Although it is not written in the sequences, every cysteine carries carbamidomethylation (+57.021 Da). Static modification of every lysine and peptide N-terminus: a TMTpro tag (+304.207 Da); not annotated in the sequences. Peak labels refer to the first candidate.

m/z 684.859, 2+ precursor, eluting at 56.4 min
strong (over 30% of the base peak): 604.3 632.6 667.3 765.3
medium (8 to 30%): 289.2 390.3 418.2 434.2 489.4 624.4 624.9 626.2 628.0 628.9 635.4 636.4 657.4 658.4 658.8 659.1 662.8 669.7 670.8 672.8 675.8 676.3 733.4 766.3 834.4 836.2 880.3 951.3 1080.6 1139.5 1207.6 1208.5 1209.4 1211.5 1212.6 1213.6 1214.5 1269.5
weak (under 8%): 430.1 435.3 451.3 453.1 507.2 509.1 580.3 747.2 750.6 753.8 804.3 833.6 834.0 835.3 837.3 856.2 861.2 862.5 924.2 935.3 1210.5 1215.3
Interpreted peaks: y3 289.2 | y7 765.3 | y8 880.3 | b2 489.4 | b3 604.3 | b4 733.4 | b5 804.3 | b7 1080.6 | y7-H2O 747.2 | a1 390.3 | y4 or b1 418.2 | y9 or b6 951.3 | precursor-H2O^2 675.8 | y7 iso1 766.3
Possible peptides:
  LADEAFEGGR (99%)
Mods: only the fixed ones
Calculated mass: 1367.7006 Da
Matched intensity: 30%
Bond coverage: 5 of 9
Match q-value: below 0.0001
Protein match: DUF3151 domain-containing protein (KY5_4255, A0A291QCT4)
Position in protein: 49-58
Observed mass: 1367.703 Da
Order taken from the database: L1-A2, F6-E7, G8-R10

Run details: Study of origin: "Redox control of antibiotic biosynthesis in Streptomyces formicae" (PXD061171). The sample originates from Streptomyces formicae. The sample: material: whole-cell biomass; medium: SFM agar; time: 5 days growth. The protease here was trypsin. MS2 spectra: CID, acquired on Orbitrap Eclipse. Fragment masses are of low resolution, good to about 0.5 m/z.